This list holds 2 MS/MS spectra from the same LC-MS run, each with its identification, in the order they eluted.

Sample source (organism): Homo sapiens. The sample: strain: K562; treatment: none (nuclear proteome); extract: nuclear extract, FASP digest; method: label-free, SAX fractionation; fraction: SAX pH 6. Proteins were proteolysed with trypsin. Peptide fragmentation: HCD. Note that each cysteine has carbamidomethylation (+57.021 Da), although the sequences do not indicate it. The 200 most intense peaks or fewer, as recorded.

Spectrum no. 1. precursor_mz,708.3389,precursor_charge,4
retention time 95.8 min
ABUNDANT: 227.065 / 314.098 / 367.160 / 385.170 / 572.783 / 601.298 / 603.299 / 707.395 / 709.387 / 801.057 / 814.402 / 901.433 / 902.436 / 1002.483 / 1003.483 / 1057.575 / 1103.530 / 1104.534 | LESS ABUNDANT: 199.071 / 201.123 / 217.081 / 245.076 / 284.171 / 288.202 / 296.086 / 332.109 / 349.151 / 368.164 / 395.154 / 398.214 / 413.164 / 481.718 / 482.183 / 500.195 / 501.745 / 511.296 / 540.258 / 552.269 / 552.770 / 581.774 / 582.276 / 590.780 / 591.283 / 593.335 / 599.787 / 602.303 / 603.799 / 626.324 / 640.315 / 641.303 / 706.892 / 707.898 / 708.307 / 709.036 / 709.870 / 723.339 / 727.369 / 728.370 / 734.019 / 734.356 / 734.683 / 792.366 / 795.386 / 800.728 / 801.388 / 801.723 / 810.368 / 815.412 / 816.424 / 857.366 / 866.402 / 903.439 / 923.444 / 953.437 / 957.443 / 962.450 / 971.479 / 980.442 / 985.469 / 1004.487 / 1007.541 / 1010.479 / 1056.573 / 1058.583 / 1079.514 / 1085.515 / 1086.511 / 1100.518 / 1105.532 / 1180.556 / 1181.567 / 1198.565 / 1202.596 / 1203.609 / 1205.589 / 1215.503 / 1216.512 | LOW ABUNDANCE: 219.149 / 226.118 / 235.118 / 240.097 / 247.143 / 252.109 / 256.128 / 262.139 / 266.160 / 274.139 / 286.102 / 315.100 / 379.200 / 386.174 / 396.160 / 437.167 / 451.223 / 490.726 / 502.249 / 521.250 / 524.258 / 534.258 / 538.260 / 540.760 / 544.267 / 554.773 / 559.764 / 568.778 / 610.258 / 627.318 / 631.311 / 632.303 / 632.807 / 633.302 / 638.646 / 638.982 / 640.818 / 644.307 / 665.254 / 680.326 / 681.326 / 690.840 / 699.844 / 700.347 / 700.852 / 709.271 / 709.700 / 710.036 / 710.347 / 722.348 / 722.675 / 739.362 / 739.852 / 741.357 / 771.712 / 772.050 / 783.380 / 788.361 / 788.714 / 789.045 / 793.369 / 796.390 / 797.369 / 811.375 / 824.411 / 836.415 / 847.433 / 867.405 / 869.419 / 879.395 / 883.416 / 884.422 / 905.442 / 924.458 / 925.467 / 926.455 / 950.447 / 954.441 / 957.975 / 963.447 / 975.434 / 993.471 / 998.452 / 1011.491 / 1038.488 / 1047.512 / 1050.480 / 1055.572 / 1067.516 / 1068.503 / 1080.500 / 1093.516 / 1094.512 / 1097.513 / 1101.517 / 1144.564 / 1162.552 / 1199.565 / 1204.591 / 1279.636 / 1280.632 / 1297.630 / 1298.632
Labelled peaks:
y2	284.171
y3	398.214
y4	511.296
y5	626.324
y6	727.369
y7	814.402
y8	901.433
y8^2	451.223
y9	1002.483
y9^2	501.745
y10	1103.530
y10^2	552.269
y11	1202.596
y14^2	739.362
y21^2	1100.518
y21^3	734.019
y22^3	771.712
y23^3	800.728
b2	245.076
b3	332.109
y2-H2O	266.160
y6-NH3	710.347
y7-NH3	797.369
y8-H2O	883.416
y10-H2O	1085.515
y10-NH3	1086.511
b2-H2O	227.065
b3-H2O	314.098
b4-H2O	413.164
b5-H2O	500.195
a2	217.081
int(SL)	201.123
int(NH)	252.109
int(SVS-H2O)	256.128
int(SVS)	274.139
int(GNHS)	396.160
b3-H2O 13C	315.100
y9^2 13C	502.249
y10^2 13C	552.770
y6 13C	728.370
y21^3 13C	734.356
y22^3 13C	772.050
y23^3 13C	801.057
y23^3 13C2	801.388
y23^3 13C3	801.723
y7 13C	815.412
y8 13C	902.436
y8 13C2	903.439
y9 13C	1003.483
y9 13C2	1004.487
y10 13C	1104.534
y10 13C2	1105.532
y11 13C	1203.609
Assignment: EDSVSLN[+0.9840]GNHSVLSSTVTTSSTDLNHK
Posterior probability: 0.85
Also possible: EDSVSLNGN[+0.9840]HSVLSSTVTTSSTDLNHK - 0.15
The peaks do not settle the modification site.
Modifications: deamidation on N7 | Elemental formula: C115H188N34O49 | Theoretical neutral mass: 2829.3264 Da | Species: Homo sapiens | Observed mass: 2829.326 Da

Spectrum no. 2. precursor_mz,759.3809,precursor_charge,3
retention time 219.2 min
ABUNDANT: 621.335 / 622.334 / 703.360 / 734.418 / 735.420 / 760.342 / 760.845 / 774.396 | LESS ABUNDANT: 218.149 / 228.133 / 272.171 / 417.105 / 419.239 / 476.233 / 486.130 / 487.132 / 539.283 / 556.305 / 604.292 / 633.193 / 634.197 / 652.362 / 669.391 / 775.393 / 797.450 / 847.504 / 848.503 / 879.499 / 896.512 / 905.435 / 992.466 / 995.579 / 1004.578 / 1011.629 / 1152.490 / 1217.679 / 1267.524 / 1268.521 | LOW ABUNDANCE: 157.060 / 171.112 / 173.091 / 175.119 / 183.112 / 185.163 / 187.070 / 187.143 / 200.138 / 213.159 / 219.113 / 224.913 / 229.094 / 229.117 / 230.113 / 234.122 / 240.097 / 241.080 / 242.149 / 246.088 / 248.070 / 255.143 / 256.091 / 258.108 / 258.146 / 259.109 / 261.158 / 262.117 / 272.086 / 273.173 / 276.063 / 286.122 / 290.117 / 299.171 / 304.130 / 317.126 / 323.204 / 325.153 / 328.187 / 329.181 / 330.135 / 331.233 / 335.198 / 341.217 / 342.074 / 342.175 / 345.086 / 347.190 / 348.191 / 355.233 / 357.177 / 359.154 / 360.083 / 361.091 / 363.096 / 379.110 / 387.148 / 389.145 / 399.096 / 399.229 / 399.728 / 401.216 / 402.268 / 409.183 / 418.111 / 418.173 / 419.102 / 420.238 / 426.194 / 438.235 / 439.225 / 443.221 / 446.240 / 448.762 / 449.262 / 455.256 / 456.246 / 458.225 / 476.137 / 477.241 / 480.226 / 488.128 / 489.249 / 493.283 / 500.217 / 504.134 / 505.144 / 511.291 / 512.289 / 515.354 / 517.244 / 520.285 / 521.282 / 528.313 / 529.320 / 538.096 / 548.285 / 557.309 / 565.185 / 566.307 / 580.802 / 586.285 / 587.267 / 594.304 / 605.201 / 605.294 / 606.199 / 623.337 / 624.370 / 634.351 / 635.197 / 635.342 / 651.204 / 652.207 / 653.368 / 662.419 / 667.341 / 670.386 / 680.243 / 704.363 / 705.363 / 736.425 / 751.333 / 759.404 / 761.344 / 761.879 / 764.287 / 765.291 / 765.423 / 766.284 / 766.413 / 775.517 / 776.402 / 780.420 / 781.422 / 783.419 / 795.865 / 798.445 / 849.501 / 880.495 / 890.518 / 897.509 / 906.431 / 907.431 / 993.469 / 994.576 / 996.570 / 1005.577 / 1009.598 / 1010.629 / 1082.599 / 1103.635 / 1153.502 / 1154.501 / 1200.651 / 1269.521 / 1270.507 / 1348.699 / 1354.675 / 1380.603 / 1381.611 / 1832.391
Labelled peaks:
y2	218.149
y3	347.190
y4	476.233
y5	604.292
y6	703.360
y7	774.396
y8	905.435
y9	992.466
y10	1152.490
y11	1267.524
y12	1380.603
b3	329.181
b4	443.221
b5	556.305
b6	669.391
b7	797.450
b8	896.512
b9	1009.598
y2-H2O	200.138
y4-H2O	458.225
y5-H2O	586.285
y5-NH3	587.267
y14-NH3^2	795.865
b4-NH3	426.194
b5-NH3	539.283
b6-NH3	652.362
b7-NH3	780.420
a2	187.143
a5	528.313
int(SMA)	290.117
int(AVQ)	299.171
int(VID)	328.187
int(NLI)	341.217
int(NNL)	342.175
int(DCS-H2O)	345.086
int(LIQ)	355.233
int(VQE)	357.177
int(DCS)	363.096
int(CSM)	379.110
int(QEE)	387.148
int(IDC)	389.145
int(NNLI)	455.256
int(QVID)	456.246
y4 13C	477.241
a5 13C	529.320
b5 13C	557.309
y5 13C	605.294
b6-NH3 13C	653.368
y6 13C	704.363
y6 13C2	705.363
y7 13C	775.393
y7 13C2	776.402
b7-NH3 13C	781.422
b8 13C	897.509
y8 13C	906.431
y8 13C2	907.431
y9 13C	993.469
y10 13C	1153.502
y10 13C2	1154.501
y11 13C	1268.521
y11 13C2	1269.521
y12 13C	1381.611
Assignment: LTNNLIQVIDCSMAVQEEAK
Posterior probability: 0.99
Modifications: only the fixed ones | Elemental formula: C95H162N26O34S2 | Theoretical neutral mass: 2275.1188 Da | Species: Homo sapiens | Observed mass: 2275.121 Da